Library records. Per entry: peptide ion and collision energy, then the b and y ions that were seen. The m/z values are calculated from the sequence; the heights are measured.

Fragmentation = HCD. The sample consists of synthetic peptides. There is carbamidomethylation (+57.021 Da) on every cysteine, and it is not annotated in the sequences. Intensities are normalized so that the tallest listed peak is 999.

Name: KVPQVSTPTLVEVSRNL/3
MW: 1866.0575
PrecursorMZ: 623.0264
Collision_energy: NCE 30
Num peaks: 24
228.171 70 b2
246.145 30 y2
402.246 110 y3
408.732 60 y7^2
469.769 70 b9^2
489.278 450 y4
526.311 120 b10^2
552.350 60 b5
564.325 90 y10^2
575.845 50 b11^2
588.346 659 y5
640.366 80 b12^2
717.389 999 y6
740.430 180 b7
811.467 70 b15^2
816.457 470 y7
868.489 40 b16^2
929.541 100 y8
938.531 300 b9
1030.589 30 y9
1051.615 420 b10
1127.642 50 y10
1150.683 60 b11
1279.726 70 b12

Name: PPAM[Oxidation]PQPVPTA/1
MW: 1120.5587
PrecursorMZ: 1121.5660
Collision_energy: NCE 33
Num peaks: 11
195.113 56 b2
266.150 303 b3
288.155 819 y3
413.185 999 b4
484.277 471 y5
510.238 112 b5
612.335 45 y6
638.297 685 b6
709.388 460 y7
735.349 101 b7
834.418 528 b8

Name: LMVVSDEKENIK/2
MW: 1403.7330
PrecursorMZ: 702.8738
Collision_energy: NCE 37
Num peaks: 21
147.113 110 y1
245.132 999 b2
260.197 30 y2
344.200 190 b3
374.240 110 y3
380.714 20 y6^2
438.227 20 y7^2
481.743 90 y8^2
503.282 120 y4
531.277 60 y9^2
580.812 30 y10^2
631.377 120 y5
646.332 10 y11^2
760.420 110 y6
875.447 80 y7
962.479 370 y8
1031.508 10 b9
1061.547 190 y9
1145.551 20 b10
1160.616 120 y10
1291.656 10 y11

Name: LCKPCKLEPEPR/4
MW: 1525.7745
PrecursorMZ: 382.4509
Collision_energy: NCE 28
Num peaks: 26
136.589 30 y2^2
175.119 110 y1
249.637 220 y4^2
250.138 60 b4^2
272.172 999 y2
274.122 70 b2
375.862 20 y9^3
376.196 60 b9^3
394.201 90 b6^2
401.214 60 y3
402.217 20 b3
418.561 50 y10^3
419.211 30 b10^3
434.748 20 y7^2
471.904 410 y11^3
498.267 629 y4
499.270 200 b4
514.763 50 y8^2
515.265 60 b8^2
563.290 380 y9^2
563.791 250 b9^2
627.310 110 y5
628.312 130 b10^2
740.394 70 y6
787.395 10 b6
868.489 30 y7

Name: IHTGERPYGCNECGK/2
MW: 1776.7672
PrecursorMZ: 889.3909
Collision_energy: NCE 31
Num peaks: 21
147.113 140 y1
204.134 480 y2
251.150 999 b2
352.198 320 b3
364.165 939 y3
493.208 100 y4
538.262 120 b5
607.250 120 y5
694.363 170 b6
707.812 110 b12^2
764.319 410 y13^2
787.827 140 b13^2
816.338 190 b14^2
832.849 619 y14^2
954.479 140 b8
1084.419 180 y9
1240.520 70 y10
1285.574 80 b11
1414.617 210 b12
1426.584 180 y12
1527.631 420 y13

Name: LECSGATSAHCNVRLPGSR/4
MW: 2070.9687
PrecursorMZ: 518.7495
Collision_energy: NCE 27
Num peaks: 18
175.119 35 y1
243.134 210 b2
403.165 53 b3
485.581 88 y13^3
509.260 193 y14^3
515.230 35 b14^3
528.267 210 y15^3
529.780 35 y9^2
557.278 421 y16^3
598.309 158 y10^2
610.621 999 y17^3
633.828 140 y11^2
653.635 140 y18^3
677.344 245 y12^2
727.868 263 y13^2
763.386 105 y14^2
791.897 263 y15^2
835.413 193 y16^2

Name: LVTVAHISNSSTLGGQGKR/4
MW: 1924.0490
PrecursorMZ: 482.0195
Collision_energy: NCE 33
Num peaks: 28
175.119 130 y1
213.160 140 b2
273.161 40 y5^2
301.672 120 y6^2
358.214 110 y7^2
360.235 70 y3
408.738 40 y8^2
452.254 20 y9^2
481.255 30 y14^3
488.294 40 y4
495.770 10 y10^2
504.934 40 y15^3
537.957 20 y16^3
545.315 160 y5
552.791 20 y11^2
571.639 50 y17^3
596.307 70 y12^2
602.337 999 y6
621.372 20 b6
652.849 60 y13^2
715.421 300 y7
721.379 60 y14^2
756.898 60 y15^2
806.432 30 y16^2
816.469 140 y8
903.501 60 y9
1191.608 50 y12
1304.692 20 y13

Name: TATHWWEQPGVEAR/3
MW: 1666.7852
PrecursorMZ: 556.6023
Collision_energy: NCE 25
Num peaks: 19
173.092 50 b2
175.119 10 y1
246.156 70 y2
314.674 609 y6^2
375.199 80 y3
392.182 40 b6^2
411.199 30 b4
456.704 130 b7^2
474.267 50 y4
520.733 150 b8^2
531.289 170 y5
597.278 70 b5
597.770 10 b10^2
628.341 999 y6
748.357 30 y12^2
756.400 40 y7
783.357 150 b6
912.400 230 b7
1040.458 190 b8

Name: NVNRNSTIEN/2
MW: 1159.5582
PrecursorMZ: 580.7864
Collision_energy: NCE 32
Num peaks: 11
133.061 789 y1
214.119 190 b2
262.103 270 y2
343.172 70 b6^2
484.263 110 b4
598.306 110 b5
685.338 200 b6
786.385 929 b7
899.469 999 b8
947.454 519 y8
1028.512 879 b9